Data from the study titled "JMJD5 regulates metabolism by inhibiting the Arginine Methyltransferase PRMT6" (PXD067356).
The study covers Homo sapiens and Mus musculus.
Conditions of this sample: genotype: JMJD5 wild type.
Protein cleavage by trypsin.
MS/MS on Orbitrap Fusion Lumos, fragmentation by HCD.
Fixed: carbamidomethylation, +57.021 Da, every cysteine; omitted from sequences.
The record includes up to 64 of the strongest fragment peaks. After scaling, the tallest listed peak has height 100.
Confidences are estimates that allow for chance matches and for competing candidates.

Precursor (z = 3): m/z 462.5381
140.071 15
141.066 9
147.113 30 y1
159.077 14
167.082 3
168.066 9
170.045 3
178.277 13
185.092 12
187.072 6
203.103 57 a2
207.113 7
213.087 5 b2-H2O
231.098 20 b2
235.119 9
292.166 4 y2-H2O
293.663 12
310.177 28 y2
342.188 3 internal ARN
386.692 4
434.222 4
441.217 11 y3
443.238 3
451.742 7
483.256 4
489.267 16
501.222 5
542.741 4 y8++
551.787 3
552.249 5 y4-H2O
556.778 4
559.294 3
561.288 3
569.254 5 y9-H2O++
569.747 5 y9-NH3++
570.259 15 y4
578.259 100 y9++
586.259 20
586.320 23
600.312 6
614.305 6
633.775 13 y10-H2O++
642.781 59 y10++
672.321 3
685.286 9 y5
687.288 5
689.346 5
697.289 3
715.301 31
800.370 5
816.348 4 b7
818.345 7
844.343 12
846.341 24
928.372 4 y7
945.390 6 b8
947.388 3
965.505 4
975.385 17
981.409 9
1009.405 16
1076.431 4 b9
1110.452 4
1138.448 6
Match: TEARNEDEMYK
Assignment confidence: high
Runners-up: n/a
PTMs: none
Bonds covered: 9 of 10
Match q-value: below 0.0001
Order not fixed by the main ion series: N5-E6
Looks chimeric with: GEPHHELPPGSTK/3 at m/z 462.56, with b2 (187.072), y5 (489.267), y6 (586.320), b6 (687.288), b7 (800.370), y9 (965.505)